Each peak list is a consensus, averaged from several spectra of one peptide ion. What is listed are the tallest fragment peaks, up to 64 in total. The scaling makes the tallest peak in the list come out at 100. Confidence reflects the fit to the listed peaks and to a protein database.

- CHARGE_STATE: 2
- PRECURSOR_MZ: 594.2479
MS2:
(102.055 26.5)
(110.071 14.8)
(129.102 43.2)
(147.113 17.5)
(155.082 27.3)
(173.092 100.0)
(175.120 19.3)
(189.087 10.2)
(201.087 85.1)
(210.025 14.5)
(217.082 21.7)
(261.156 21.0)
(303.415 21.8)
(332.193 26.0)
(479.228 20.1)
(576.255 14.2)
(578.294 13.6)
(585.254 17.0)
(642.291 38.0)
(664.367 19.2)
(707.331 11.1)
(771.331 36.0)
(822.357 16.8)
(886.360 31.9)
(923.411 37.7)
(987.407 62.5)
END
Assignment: AETDEYM(ox)AGGK - 99%
Theoretical neutral mass: 1186.4812 Da
Matched intensity: 81%
Assignments: 102.055 [Imm-E] | 129.102 [y1-H2O] | 147.113 [y1] | 173.092 [a2] | 189.087 [int. TD-CO] | 201.087 [b2] | 217.082 [int. TD] | 261.156 [y3] | 332.193 [y4] | 479.228 [y5] | 578.294 [y6-CH4SO] | 642.291 [y6] | 707.331 [y7-CH4SO] | 771.331 [y7] | 822.357 [y8-CH4SO] | 886.360 [y8] | 923.411 [y9-CH4SO] | 987.407 [y9]

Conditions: Sample: Escherichia coli. How were the ions fragmented? By HCD.